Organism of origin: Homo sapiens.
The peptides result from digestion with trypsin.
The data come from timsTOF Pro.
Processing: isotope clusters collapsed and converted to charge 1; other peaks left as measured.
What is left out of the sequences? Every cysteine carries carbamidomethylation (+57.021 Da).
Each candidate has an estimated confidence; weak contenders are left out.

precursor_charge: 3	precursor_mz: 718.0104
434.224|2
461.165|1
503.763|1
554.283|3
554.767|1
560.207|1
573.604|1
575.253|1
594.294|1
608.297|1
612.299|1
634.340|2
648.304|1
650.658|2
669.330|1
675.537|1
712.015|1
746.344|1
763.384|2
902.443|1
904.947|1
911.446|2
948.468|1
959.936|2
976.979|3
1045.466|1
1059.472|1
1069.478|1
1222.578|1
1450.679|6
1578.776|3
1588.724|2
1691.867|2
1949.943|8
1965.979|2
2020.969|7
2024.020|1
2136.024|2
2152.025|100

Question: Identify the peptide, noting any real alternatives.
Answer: MAEELKPMDTDKESIAESK (99%)

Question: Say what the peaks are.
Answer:
434.224 y4
461.165 b4
503.763 y9^2
554.283 y10^2
634.340 y6
712.015 p-H2O^3
746.344 y7-NH3
763.384 y7
902.443 y16-NH3^2
959.936 b17^2
1045.466 b9
1222.578 y11
1450.679 y13
1578.776 y14
1691.867 y15
1949.943 y17
2020.969 y18
2152.025 p